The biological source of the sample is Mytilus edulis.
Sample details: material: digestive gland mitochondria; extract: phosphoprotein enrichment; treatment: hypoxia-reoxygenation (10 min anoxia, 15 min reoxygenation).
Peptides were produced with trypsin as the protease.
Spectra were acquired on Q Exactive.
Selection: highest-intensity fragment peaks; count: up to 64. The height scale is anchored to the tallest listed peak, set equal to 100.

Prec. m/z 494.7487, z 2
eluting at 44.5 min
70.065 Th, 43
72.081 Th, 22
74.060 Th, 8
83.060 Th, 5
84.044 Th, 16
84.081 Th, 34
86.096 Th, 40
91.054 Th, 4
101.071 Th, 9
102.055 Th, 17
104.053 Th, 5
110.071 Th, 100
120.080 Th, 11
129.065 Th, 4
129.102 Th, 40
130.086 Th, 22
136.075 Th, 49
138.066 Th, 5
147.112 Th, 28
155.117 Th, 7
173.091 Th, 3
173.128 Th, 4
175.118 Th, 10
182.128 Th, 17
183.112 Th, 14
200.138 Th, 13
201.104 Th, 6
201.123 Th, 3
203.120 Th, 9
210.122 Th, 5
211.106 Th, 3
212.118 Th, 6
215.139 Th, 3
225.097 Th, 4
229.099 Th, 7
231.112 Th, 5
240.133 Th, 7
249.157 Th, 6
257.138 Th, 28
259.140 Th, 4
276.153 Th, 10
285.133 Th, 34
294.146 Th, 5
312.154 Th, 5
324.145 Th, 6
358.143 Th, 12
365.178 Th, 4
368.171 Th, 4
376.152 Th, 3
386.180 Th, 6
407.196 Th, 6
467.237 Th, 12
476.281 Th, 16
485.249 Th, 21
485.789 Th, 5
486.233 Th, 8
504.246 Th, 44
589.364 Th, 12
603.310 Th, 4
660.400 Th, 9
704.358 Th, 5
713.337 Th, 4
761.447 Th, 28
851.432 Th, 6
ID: HFTVPMEK 0.99
Mods: none
Precursor mass error: -2.0 ppm
Bonds covered: 7 of 7
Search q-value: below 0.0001
Residues the ladder does not order: none
Fragment assignments: 110.071: imm. H, 504.246: y4, 70.065: imm. P, 129.102: y1-H2O, 84.081: imm. K-NH3, 285.133: b2, 257.138: a2, 147.112: y1, 130.086: y1-NH3, 72.081: imm. V, 485.249: b4, 102.055: imm. E, 84.044: imm. E-H2O, 183.112: internal TV-H2O, 358.143: internal PME, 467.237: b4-H2O, 120.080: imm. F, 276.153: y2, 486.233: p-NH3++, 74.060: imm. T, 229.099: internal PM, 851.432: y7, 386.180: b3, 201.104: internal PM-CO, 407.196: y3, 704.358: y6, 104.053: imm. M, 173.128: internal TV-CO, 713.337: b6, 603.310: y5, 368.171: b3-H2O, 201.123: internal TV